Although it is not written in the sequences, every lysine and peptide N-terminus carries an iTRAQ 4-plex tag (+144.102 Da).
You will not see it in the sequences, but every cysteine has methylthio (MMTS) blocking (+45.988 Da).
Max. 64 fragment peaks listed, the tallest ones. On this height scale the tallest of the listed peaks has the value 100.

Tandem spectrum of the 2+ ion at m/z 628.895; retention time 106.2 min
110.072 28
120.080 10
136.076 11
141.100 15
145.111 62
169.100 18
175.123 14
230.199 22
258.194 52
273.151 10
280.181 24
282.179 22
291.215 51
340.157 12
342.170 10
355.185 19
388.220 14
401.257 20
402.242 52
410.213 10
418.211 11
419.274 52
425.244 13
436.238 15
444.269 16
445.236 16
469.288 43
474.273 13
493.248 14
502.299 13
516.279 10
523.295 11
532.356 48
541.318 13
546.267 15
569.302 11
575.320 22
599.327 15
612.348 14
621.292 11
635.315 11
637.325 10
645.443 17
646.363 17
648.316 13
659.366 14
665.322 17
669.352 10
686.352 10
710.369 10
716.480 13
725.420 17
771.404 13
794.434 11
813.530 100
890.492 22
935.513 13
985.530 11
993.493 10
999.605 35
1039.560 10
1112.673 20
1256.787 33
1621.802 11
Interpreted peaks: 230.199 is a1 | 258.194 is b1 | 282.179 is int. PAI | 291.215 is y1 | 402.242 is y2-17 | 419.274 is y2 | 444.269 is b2 | 532.356 is y3 | 541.318 is b3 | 645.443 is y4 | 716.480 is y5 | 813.530 is y6 | 999.605 is y7 | 1256.787 is parent
Peptide matches:
  IWPAIIQK, near certain
Molecular formula: C56[13C]6H101N13[15N]2O12
Intensity explained: 40%
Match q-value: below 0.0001
Protein: Ferredoxin (DN052_02085, A0A2W1K5D1)
Protein positions: 78-85
Protein's organism: Acidithiobacillus ferrooxidans
Residues whose order the peaks leave open: none

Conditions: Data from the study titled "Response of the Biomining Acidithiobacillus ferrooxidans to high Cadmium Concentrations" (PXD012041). Sample organism: Acidithiobacillus ferrooxidans ATCC 53993. Sample details: strain: ATCC 53993; material: cells; itraq mix: control (114), adapted to 100 mM CdSO4 (115), 60 min shock in 75 mM CdSO4 (116). The enzyme used for digestion was trypsin. Spectrometer: TripleTOF 5600.